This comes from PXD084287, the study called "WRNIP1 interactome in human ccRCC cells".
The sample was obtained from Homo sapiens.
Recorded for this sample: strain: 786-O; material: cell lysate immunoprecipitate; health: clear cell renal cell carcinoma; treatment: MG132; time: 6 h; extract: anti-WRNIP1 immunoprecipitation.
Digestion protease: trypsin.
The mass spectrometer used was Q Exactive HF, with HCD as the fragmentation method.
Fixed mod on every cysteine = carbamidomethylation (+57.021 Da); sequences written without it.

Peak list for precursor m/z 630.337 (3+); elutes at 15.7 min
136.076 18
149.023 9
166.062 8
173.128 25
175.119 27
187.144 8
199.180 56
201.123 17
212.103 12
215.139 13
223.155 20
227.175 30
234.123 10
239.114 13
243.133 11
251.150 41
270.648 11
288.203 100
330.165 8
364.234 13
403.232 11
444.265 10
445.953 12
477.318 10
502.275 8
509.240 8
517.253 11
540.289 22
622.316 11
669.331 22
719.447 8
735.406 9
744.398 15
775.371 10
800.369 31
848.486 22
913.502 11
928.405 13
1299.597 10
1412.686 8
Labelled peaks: 175.119 (y1), 199.180 (a2), 215.139 (int(LE-CO)), 223.155 (int(LH-CO)), 227.175 (b2), 243.133 (int(LE)), 251.150 (int(LH)), 270.648 (y4++), 288.203 (y2), 364.234 (int(LLH)), 403.232 (y3), 477.318 (b4), 517.253 (y12+++), 540.289 (y4), 669.331 (y5), 719.447 (b6), 775.371 (y12++), 800.369 (y6), 848.486 (b7), 1299.597 (y10), 1412.686 (y11)
Matches:
1. LLLHLEELQMEHDIR [99%]
PTMs: none
Theoretical neutral mass: 1887.9877 Da
Share of listed intensity explained: 68%
Bonds covered: 12 of 14
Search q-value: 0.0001